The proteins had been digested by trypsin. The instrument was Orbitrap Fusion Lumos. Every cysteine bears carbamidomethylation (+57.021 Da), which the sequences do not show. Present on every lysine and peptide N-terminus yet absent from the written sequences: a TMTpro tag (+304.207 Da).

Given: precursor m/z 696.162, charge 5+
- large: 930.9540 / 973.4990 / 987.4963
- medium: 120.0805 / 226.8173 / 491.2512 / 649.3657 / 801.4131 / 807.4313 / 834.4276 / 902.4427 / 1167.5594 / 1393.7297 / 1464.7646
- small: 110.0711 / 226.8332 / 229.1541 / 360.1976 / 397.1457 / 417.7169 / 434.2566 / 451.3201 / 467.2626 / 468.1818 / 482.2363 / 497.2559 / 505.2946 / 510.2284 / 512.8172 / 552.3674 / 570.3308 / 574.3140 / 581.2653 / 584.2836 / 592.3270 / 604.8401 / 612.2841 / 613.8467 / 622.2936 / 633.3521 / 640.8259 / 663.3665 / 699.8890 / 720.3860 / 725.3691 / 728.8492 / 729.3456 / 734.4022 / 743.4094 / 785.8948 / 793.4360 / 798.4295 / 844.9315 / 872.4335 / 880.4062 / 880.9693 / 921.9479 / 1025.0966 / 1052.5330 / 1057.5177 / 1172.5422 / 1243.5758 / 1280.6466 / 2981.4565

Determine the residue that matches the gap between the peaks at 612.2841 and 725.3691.
They sit 113.0850 apart, and that matches leucine or isoleucine (L/I) (residue mass 113.0841).

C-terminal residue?
Arginine, symbol R.

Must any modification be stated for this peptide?
No, none to report.

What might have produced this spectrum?
TADKDSATSQFFINVADNAFLDHGQR (prob. 99%)

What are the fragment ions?
110.07 -> H immonium; 120.08 -> F immonium; 360.20 -> y3+; 497.26 -> y4+; 512.82 -> b4++; 570.33 -> b5++; 574.31 -> b3-H2O+; 592.33 -> b3+; 604.84 -> b6-H2O++; 612.28 -> y5+; 613.85 -> b6++; 622.29 -> y11++; 649.37 -> b7++; 663.37 -> DKD internal; 699.89 -> b8++; 725.37 -> y6+; 728.85 -> y13++; 729.35 -> y13++ isotope; 734.40 -> b9-H2O++; 743.41 -> b9++; 798.43 -> b10-H2O++; 807.43 -> b10++; 872.43 -> y7+; 880.97 -> b11++; 1057.52 -> y9+; 1172.54 -> y10+; 1243.58 -> y11+